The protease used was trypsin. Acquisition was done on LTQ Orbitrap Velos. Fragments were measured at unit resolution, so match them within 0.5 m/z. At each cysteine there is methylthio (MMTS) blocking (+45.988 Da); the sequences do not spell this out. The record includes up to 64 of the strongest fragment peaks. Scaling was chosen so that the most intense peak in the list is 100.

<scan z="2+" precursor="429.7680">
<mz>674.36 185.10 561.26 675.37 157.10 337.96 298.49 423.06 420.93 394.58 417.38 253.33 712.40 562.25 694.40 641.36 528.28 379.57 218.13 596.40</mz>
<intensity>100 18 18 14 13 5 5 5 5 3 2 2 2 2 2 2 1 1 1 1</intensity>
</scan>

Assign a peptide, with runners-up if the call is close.
ALLETIAK
How sure: high, 99%

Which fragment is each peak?
- 674.36: y(6)
- 185.10: b(2)
- 561.26: y(5)
- 675.37: y(6) 13C
- 157.10: a(2)
- 337.96: y(6)^2
- 420.93: p-H2O^2
- 712.40: b(7)
- 562.25: y(5) 13C
- 694.40: b(7)-H2O
- 641.36: b(6)
- 528.28: b(5)
- 218.13: y(2)

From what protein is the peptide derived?
ATP synthase subunit alpha (BEMITA_LOCUS592, A0A9N9ZZH8), residues 519 to 526.